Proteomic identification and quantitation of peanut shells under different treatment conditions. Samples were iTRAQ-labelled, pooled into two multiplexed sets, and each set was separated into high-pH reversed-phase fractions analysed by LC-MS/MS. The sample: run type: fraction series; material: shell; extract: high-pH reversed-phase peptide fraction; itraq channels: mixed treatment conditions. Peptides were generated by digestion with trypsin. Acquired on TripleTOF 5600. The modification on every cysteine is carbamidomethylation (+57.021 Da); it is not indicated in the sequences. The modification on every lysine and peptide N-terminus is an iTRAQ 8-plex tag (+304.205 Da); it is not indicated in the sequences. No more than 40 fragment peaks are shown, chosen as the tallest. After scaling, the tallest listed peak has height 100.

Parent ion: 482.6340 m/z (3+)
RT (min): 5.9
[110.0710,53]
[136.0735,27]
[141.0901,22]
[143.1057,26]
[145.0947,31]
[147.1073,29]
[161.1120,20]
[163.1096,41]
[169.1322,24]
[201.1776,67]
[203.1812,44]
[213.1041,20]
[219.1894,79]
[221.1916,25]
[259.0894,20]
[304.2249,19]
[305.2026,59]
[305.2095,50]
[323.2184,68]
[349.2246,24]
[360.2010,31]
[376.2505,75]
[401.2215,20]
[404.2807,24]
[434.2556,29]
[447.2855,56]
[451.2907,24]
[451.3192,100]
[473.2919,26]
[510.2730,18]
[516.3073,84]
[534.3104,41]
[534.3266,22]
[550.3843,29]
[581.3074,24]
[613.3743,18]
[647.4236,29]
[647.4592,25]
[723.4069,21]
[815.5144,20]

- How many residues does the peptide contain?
  9 amino acid residues.

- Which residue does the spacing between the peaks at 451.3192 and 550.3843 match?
  The distance between the peaks is 99.0651, which fits the residue mass of valine (V), 99.0684.

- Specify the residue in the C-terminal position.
  Residue: lysine (K).

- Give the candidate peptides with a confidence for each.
  AASPPAPVK (99%)

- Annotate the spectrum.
  y1: 451.3192
y2: 550.3843
y5: 815.5144
b1: 376.2505
b2: 447.2855
b3: 534.3266
b3-H2O: 516.3073

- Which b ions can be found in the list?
  b1, b2 and b3.

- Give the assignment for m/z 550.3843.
  Identity of m/z 550.3843: y2 - the last 2 residues (VK), charge 1+.

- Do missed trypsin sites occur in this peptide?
  Missed cleavages: none.